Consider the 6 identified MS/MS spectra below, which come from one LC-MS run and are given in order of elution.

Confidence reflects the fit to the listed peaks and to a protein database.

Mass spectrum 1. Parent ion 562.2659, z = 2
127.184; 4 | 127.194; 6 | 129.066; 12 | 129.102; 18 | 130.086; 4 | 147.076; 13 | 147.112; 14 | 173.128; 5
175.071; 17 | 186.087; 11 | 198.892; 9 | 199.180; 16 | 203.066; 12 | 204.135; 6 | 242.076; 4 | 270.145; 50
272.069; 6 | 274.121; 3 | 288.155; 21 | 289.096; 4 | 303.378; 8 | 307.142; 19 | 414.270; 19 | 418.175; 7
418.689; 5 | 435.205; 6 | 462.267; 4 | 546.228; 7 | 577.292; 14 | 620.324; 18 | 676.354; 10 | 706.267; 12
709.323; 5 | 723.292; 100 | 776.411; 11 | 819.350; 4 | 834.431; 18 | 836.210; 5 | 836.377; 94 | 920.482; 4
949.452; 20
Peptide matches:
1) SSIIC[Carbamidomethyl]QQC[Carbamidomethyl]K	99%
Mods: carbamidomethylation on C5 and carbamidomethylation on C8
Formula: C44H78N14O16S2
Monoisotopic mass: 1122.5162 Da
Neutral mass: 1122.517 Da
Fragment assignments:
127.184; 4 ? | 127.194; 6 ? | 129.066; 12 ? | 129.102; 18 y1-H2O | 130.086; 4 y1-NH3 | 147.076; 13 a2 | 147.112; 14 y1 | 173.128; 5 ?
175.071; 17 b2 | 186.087; 11 ? | 198.892; 9 ? | 199.180; 16 ? | 203.066; 12 ? | 204.135; 6 ? | 242.076; 4 ? | 270.145; 50 b3-H2O
272.069; 6 ? | 274.121; 3 int(IC[Carbamidomethyl]) | 288.155; 21 b3 | 289.096; 4 int(C[Carbamidomethyl]Q) | 303.378; 8 ? | 307.142; 19 y2 | 414.270; 19 ? | 418.175; 7 y3-NH3
418.689; 5 y6^2+ | 435.205; 6 y3 | 462.267; 4 ? | 546.228; 7 y4-NH3 | 577.292; 14 ? | 620.324; 18 ? | 676.354; 10 ? | 706.267; 12 y5-NH3
709.323; 5 ? | 723.292; 100 y5 | 776.411; 11 ? | 819.350; 4 y6-NH3 | 834.431; 18 ? | 836.210; 5 ? | 836.377; 94 y6 | 920.482; 4 ?
949.452; 20 y7

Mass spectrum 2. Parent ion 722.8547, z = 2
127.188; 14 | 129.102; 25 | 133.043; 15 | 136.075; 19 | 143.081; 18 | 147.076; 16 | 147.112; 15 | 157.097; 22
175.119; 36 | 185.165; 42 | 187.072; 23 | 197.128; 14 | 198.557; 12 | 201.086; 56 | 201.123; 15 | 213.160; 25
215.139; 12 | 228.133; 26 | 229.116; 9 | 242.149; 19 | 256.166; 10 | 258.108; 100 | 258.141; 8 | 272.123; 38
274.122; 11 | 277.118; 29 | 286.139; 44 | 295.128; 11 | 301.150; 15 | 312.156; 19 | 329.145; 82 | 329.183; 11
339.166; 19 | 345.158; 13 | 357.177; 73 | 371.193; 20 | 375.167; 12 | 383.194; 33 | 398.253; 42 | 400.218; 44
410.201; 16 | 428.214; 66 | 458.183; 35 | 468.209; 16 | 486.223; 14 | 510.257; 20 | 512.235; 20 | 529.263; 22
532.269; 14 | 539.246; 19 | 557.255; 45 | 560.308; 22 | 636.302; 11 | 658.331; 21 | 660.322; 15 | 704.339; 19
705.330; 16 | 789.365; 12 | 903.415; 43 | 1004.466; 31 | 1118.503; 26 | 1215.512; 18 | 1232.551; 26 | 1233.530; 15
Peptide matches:
1) VLNNTNEQDLER	99%
Mods: none
Formula: C58H97N19O24
Monoisotopic mass: 1443.6954 Da
Neutral mass: 1443.695 Da
Fragment assignments:
127.188; 14 ? | 129.102; 25 ? | 133.043; 15 ? | 136.075; 19 ? | 143.081; 18 ? | 147.076; 16 ? | 147.112; 15 ? | 157.097; 22 ?
175.119; 36 y1 | 185.165; 42 a2 | 187.072; 23 ? | 197.128; 14 ? | 198.557; 12 ? | 201.086; 56 ? | 201.123; 15 ? | 213.160; 25 b2
215.139; 12 ? | 228.133; 26 ? | 229.116; 9 ? | 242.149; 19 ? | 256.166; 10 ? | 258.108; 100 ? | 258.141; 8 ? | 272.123; 38 ?
274.122; 11 ? | 277.118; 29 ? | 286.139; 44 ? | 295.128; 11 ? | 301.150; 15 ? | 312.156; 19 ? | 329.145; 82 ? | 329.183; 11 ?
339.166; 19 ? | 345.158; 13 ? | 357.177; 73 int(QDL) | 371.193; 20 ? | 375.167; 12 ? | 383.194; 33 ? | 398.253; 42 ? | 400.218; 44 y3-NH3
410.201; 16 ? | 428.214; 66 ? | 458.183; 35 ? | 468.209; 16 ? | 486.223; 14 ? | 510.257; 20 ? | 512.235; 20 ? | 529.263; 22 ?
532.269; 14 y4 | 539.246; 19 ? | 557.255; 45 ? | 560.308; 22 ? | 636.302; 11 ? | 658.331; 21 ? | 660.322; 15 y5 | 704.339; 19 ?
705.330; 16 ? | 789.365; 12 y6 | 903.415; 43 y7 | 1004.466; 31 y8 | 1118.503; 26 y9 | 1215.512; 18 y10-NH3 | 1232.551; 26 y10 | 1233.530; 15 ?

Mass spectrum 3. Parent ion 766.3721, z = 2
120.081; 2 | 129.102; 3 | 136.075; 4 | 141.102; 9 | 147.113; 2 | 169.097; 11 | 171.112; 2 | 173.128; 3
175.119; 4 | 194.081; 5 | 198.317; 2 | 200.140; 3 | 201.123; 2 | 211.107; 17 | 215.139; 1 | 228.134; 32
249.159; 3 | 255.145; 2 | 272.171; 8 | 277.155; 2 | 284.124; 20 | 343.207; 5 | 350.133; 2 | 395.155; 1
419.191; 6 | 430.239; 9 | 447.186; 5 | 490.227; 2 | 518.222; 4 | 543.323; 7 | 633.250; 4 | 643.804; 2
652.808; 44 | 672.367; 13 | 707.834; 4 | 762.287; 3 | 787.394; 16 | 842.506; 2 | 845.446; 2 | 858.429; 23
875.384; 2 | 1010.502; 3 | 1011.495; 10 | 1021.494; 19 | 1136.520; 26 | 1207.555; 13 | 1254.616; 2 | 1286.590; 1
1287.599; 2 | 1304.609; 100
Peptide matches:
1) VQPADYADEISAPR	99%
Mods: none
Formula: C66H102N18O24
Monoisotopic mass: 1530.7314 Da
Neutral mass: 1530.730 Da
Fragment assignments:
120.081; 2 ? | 129.102; 3 ? | 136.075; 4 imm(Y) | 141.102; 9 int(PA-CO) | 147.113; 2 ? | 169.097; 11 int(PA) | 171.112; 2 ? | 173.128; 3 int(IS-CO)
175.119; 4 y1 | 194.081; 5 ? | 198.317; 2 ? | 200.140; 3 a2 | 201.123; 2 int(IS) | 211.107; 17 b2-NH3 | 215.139; 1 ? | 228.134; 32 b2
249.159; 3 ? | 255.145; 2 y2-NH3 | 272.171; 8 y2 | 277.155; 2 ? | 284.124; 20 int(PAD) | 343.207; 5 y3 | 350.133; 2 int(ADY) | 395.155; 1 ?
419.191; 6 ? | 430.239; 9 y4 | 447.186; 5 int(PADY) | 490.227; 2 ? | 518.222; 4 int(PADYA) | 543.323; 7 y5 | 633.250; 4 int(PADYAD) | 643.804; 2 y12-H2O^2+
652.808; 44 y12^2+ | 672.367; 13 y6 | 707.834; 4 y13-H2O^2+ | 762.287; 3 ? | 787.394; 16 y7 | 842.506; 2 ? | 845.446; 2 ? | 858.429; 23 y8
875.384; 2 ? | 1010.502; 3 ? | 1011.495; 10 ? | 1021.494; 19 y9 | 1136.520; 26 y10 | 1207.555; 13 y11 | 1254.616; 2 ? | 1286.590; 1 y12-H2O
1287.599; 2 y12-H2O iso1 | 1304.609; 100 y12

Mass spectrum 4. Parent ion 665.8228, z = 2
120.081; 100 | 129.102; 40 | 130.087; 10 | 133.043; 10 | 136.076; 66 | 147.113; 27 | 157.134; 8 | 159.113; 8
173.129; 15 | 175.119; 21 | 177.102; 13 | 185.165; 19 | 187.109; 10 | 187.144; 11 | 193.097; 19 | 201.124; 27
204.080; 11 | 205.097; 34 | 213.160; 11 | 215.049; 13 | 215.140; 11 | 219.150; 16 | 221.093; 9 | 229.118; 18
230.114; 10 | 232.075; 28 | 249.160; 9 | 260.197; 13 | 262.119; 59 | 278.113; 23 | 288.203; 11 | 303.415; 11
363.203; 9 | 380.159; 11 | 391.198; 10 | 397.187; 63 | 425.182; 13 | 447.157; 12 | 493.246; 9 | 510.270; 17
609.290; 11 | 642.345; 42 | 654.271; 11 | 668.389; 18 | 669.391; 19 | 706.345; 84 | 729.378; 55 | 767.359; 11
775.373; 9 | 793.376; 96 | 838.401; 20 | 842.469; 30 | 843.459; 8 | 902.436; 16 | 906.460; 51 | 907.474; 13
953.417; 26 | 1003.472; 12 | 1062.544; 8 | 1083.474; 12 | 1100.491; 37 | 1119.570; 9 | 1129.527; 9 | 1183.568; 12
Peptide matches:
1) FGGYLSPSM[Oxidation]DLK	99%
Mods: oxidation on M9
Formula: C60H91N13O19S
Monoisotopic mass: 1329.6275 Da
Neutral mass: 1329.631 Da
Fragment assignments:
120.081; 100 imm(F) | 129.102; 40 y1-H2O | 130.087; 10 y1-NH3 | 133.043; 10 ? | 136.076; 66 imm(Y) | 147.113; 27 y1 | 157.134; 8 ? | 159.113; 8 ?
173.129; 15 int(LS-CO) | 175.119; 21 ? | 177.102; 13 a2 | 185.165; 19 ? | 187.109; 10 ? | 187.144; 11 ? | 193.097; 19 int(GY-CO) | 201.124; 27 int(LS)
204.080; 11 ? | 205.097; 34 b2 | 213.160; 11 ? | 215.049; 13 ? | 215.140; 11 ? | 219.150; 16 ? | 221.093; 9 int(GY) | 229.118; 18 int(DL)
230.114; 10 ? | 232.075; 28 ? | 249.160; 9 ? | 260.197; 13 y2 | 262.119; 59 b3 | 278.113; 23 int(GGY) | 288.203; 11 ? | 303.415; 11 ?
363.203; 9 ? | 380.159; 11 ? | 391.198; 10 int(GGYL) | 397.187; 63 a4 | 425.182; 13 b4 | 447.157; 12 int(PSM[Oxidation]D) | 493.246; 9 ? | 510.270; 17 ?
609.290; 11 y5 | 642.345; 42 y6-CH4SO | 654.271; 11 ? | 668.389; 18 ? | 669.391; 19 ? | 706.345; 84 y6 | 729.378; 55 y7-CH4SO | 767.359; 11 ?
775.373; 9 ? | 793.376; 96 y7 | 838.401; 20 ? | 842.469; 30 ? | 843.459; 8 ? | 902.436; 16 ? | 906.460; 51 y8 | 907.474; 13 ?
953.417; 26 ? | 1003.472; 12 ? | 1062.544; 8 y10-CH4SO | 1083.474; 12 ? | 1100.491; 37 ? | 1119.570; 9 y11-CH4SO | 1129.527; 9 ? | 1183.568; 12 y11

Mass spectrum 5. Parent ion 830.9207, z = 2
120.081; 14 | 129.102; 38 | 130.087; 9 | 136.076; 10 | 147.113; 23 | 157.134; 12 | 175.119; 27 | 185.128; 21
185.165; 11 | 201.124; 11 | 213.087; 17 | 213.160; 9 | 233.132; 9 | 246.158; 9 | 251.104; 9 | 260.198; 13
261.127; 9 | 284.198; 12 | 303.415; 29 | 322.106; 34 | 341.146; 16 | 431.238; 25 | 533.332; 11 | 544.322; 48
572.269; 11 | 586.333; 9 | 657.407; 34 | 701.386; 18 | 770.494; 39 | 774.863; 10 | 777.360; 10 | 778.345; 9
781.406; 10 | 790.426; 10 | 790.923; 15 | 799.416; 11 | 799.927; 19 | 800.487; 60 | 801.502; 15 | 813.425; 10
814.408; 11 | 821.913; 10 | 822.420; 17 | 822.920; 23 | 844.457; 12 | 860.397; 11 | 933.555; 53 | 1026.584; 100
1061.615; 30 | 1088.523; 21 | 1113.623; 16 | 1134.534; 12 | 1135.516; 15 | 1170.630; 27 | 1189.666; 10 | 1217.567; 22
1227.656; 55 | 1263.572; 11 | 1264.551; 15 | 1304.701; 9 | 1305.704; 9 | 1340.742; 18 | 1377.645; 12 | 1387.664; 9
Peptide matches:
1) GDSPDQQYLILNAAR	99%
Mods: none
Formula: C71H113N21O25
Monoisotopic mass: 1659.8216 Da
Neutral mass: 1659.827 Da
Fragment assignments:
120.081; 14 ? | 129.102; 38 ? | 130.087; 9 ? | 136.076; 10 imm(Y) | 147.113; 23 ? | 157.134; 12 ? | 175.119; 27 y1 | 185.128; 21 ?
185.165; 11 ? | 201.124; 11 ? | 213.087; 17 ? | 213.160; 9 ? | 233.132; 9 ? | 246.158; 9 y2 | 251.104; 9 ? | 260.198; 13 ?
261.127; 9 ? | 284.198; 12 ? | 303.415; 29 ? | 322.106; 34 ? | 341.146; 16 int(PDQ) | 431.238; 25 y4 | 533.332; 11 ? | 544.322; 48 y5
572.269; 11 ? | 586.333; 9 ? | 657.407; 34 y6 | 701.386; 18 y12^2+ | 770.494; 39 y7 | 774.863; 10 ? | 777.360; 10 ? | 778.345; 9 ?
781.406; 10 ? | 790.426; 10 ? | 790.923; 15 ? | 799.416; 11 ? | 799.927; 19 ? | 800.487; 60 ? | 801.502; 15 ? | 813.425; 10 ?
814.408; 11 ? | 821.913; 10 precursor-H2O^2+ | 822.420; 17 precursor-H2O^2+ iso1 | 822.920; 23 precursor-H2O^2+ iso2 | 844.457; 12 ? | 860.397; 11 ? | 933.555; 53 y8 | 1026.584; 100 ?
1061.615; 30 y9 | 1088.523; 21 ? | 1113.623; 16 ? | 1134.534; 12 ? | 1135.516; 15 ? | 1170.630; 27 ? | 1189.666; 10 y10 | 1217.567; 22 ?
1227.656; 55 ? | 1263.572; 11 ? | 1264.551; 15 ? | 1304.701; 9 y11 | 1305.704; 9 y11 iso1 | 1340.742; 18 ? | 1377.645; 12 ? | 1387.664; 9 ?

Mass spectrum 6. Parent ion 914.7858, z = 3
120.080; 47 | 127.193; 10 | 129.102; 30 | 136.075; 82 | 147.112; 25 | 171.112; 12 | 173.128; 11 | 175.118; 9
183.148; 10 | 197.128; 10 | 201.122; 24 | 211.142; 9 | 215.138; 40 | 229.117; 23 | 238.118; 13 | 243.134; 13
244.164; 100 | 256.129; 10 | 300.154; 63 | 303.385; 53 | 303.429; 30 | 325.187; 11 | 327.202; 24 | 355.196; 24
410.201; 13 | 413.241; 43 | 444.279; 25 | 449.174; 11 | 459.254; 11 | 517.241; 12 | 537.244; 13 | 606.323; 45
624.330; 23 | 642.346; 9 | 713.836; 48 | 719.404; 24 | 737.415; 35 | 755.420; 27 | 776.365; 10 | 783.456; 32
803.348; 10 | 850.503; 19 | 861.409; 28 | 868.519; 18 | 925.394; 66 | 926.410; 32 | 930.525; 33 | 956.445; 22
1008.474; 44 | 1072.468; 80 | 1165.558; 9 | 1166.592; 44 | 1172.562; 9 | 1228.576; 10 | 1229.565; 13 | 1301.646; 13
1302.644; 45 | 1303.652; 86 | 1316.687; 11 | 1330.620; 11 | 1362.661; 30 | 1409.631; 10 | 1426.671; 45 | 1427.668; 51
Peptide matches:
1) ELAGGLTLIGGGNYPTGVFGM[Oxidation]DFSQPK	90%
Mods: oxidation on M21
Formula: C123H188N30O39S
Monoisotopic mass: 2741.3371 Da
Neutral mass: 2741.336 Da
Fragment assignments:
120.080; 47 imm(F) | 127.193; 10 ? | 129.102; 30 y1-H2O | 136.075; 82 imm(Y) | 147.112; 25 y1 | 171.112; 12 int(GL) | 173.128; 11 ? | 175.118; 9 ?
183.148; 10 ? | 197.128; 10 ? | 201.122; 24 ? | 211.142; 9 ? | 215.138; 40 a2 | 229.117; 23 ? | 238.118; 13 int(PTG-H2O) | 243.134; 13 b2
244.164; 100 y2 | 256.129; 10 int(PTG) | 300.154; 63 ? | 303.385; 53 ? | 303.429; 30 ? | 325.187; 11 ? | 327.202; 24 ? | 355.196; 24 y3-NH3
410.201; 13 b5-H2O | 413.241; 43 ? | 444.279; 25 ? | 449.174; 11 ? | 459.254; 11 y4 | 517.241; 12 ? | 537.244; 13 ? | 606.323; 45 y5
624.330; 23 b7-H2O | 642.346; 9 b7 | 713.836; 48 y13^2+ | 719.404; 24 ? | 737.415; 35 b8-H2O | 755.420; 27 b8 | 776.365; 10 ? | 783.456; 32 ?
803.348; 10 ? | 850.503; 19 b9-H2O | 861.409; 28 y8-CH4SO | 868.519; 18 b9 | 925.394; 66 y8 | 926.410; 32 ? | 930.525; 33 ? | 956.445; 22 ?
1008.474; 44 y9-CH4SO | 1072.468; 80 y9 | 1165.558; 9 ? | 1166.592; 44 ? | 1172.562; 9 ? | 1228.576; 10 y11 | 1229.565; 13 ? | 1301.646; 13 ?
1302.644; 45 ? | 1303.652; 86 ? | 1316.687; 11 b14 | 1330.620; 11 ? | 1362.661; 30 y13-CH4SO | 1409.631; 10 y13-NH3 | 1426.671; 45 y13 | 1427.668; 51 y13 iso1

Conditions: Digestion enzyme: trypsin. Fragmentation mode: HCD.